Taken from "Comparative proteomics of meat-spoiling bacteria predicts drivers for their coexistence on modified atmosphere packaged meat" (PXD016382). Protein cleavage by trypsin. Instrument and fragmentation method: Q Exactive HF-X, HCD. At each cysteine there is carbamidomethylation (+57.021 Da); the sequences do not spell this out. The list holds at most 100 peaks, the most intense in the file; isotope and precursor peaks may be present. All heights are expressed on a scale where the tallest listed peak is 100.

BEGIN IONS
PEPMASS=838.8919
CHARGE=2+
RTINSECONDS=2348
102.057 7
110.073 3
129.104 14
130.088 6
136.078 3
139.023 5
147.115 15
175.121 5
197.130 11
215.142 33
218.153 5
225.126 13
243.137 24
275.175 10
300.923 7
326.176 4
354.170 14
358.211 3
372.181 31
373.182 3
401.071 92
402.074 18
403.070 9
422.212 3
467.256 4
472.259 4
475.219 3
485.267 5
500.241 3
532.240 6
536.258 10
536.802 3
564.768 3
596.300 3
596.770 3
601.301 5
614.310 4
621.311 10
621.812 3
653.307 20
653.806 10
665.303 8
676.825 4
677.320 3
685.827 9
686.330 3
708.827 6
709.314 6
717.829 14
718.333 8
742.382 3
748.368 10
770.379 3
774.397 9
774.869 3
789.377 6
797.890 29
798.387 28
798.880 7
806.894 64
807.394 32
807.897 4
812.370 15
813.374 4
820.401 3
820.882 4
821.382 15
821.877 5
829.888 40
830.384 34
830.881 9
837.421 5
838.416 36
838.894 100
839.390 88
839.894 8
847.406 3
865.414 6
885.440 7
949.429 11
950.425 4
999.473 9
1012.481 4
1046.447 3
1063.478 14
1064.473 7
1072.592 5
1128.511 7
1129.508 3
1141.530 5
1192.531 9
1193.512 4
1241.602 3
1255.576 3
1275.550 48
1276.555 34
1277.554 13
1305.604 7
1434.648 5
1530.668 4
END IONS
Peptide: EIELENHFENM[Oxidation]GAK
P(correct): 0.99
Mods: oxidation on M11 | Calculated monoisotopic mass: 1675.7512 Da | Precursor error: +10.8 ppm | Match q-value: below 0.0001 | Protein match: Chaperonin GroEL (groL, A0A5F0MH59) | Protein positions: 58-71 | Organism: Carnobacterium divergens | Neutral mass: 1675.769 Da | Stretches of unproven order: E1-I2
Interpreted peaks:
ion	m/z
y1	147.12
y2	218.15
y3	275.18
y4	422.21
y5	536.26
y6	665.30
y7	812.37
y8	949.43
y8++	475.22
y9	1063.48
y9++	532.24
y10++	596.77
y11	1305.60
y11++	653.31
y12	1434.65
y12++	717.83
b2	243.14
b3	372.18
b4	485.27
b5	614.31
b7	865.41
b8	1012.48
b9	1141.53
b10	1255.58
b13	1530.67
y1-H2O	129.10
y1-NH3	130.09
y4-CH4SO	358.21
y5-CH4SO	472.26
y6-CH4SO	601.30
y7-CH4SO	748.37
y9-CH4SO	999.47
y9-NH3	1046.45
y9-CH4SO++	500.24
y10-CH4SO++	564.77
y11-CH4SO	1241.60
y11-CH4SO++	621.31
y12-CH4SO++	685.83
y12-H2O++	708.83
y12-NH3++	709.31
b2-H2O	225.13
b3-H2O	354.17
b4-H2O	467.26
b5-H2O	596.30
b7-H2O	847.41
a1	102.06
a2	215.14
a7	837.42
parent-CH4SO++	806.89
parent-H2O++	829.89
parent++	838.89
immonium H	110.07
b3 isotope	373.18
y11-CH4SO++ isotope	621.81
y11++ isotope	653.81
y12-CH4SO++ isotope	686.33
y12++ isotope	718.33
parent-CH4SO++ isotope	807.39
parent-CH4SO++ 2nd isotope	807.90
y7 isotope	813.37
parent-H2O++ isotope	830.38
parent-H2O++ 2nd isotope	830.88
parent++ isotope	839.39
parent++ 2nd isotope	839.89
y8 isotope	950.43
y9 isotope	1064.47